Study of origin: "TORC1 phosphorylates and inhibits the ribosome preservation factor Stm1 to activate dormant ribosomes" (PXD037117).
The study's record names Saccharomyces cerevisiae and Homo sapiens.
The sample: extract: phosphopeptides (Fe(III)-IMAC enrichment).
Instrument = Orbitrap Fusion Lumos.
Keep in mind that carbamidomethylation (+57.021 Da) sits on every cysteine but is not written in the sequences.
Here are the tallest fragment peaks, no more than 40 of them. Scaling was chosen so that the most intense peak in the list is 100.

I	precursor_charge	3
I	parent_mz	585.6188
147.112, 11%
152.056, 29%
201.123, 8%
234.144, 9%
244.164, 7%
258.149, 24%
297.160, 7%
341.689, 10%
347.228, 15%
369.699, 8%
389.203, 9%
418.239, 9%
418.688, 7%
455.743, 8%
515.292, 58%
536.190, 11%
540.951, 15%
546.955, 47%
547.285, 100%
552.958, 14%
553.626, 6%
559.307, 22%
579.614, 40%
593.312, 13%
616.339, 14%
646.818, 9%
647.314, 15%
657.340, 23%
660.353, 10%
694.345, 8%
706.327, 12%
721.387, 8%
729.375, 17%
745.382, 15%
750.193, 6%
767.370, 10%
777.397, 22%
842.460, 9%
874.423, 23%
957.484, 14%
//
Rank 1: QSKPMKDIS[Phospho]TPDLSK
Est. probability: 0.75
Competing matches: QSKPMKDIST[Phospho]PDLSK (prob. 0.25)
The fragments leave the site open.
Observed mass: 1753.835 Da
Assignments for the leading candidate:
m/z 147.112: y1
m/z 234.144: y2
m/z 341.689: b6-18^2+
m/z 347.228: y3
m/z 455.743: b8-18^2+
m/z 552.958: precursor-98^3+
m/z 559.307: y5
m/z 579.614: precursor-18^3+
m/z 657.340: y12-98^2+
m/z 660.353: y6
m/z 706.327: y12^2+
m/z 721.387: y13-98^2+
m/z 729.375: y7-98
m/z 842.460: y8-98
m/z 957.484: y9-98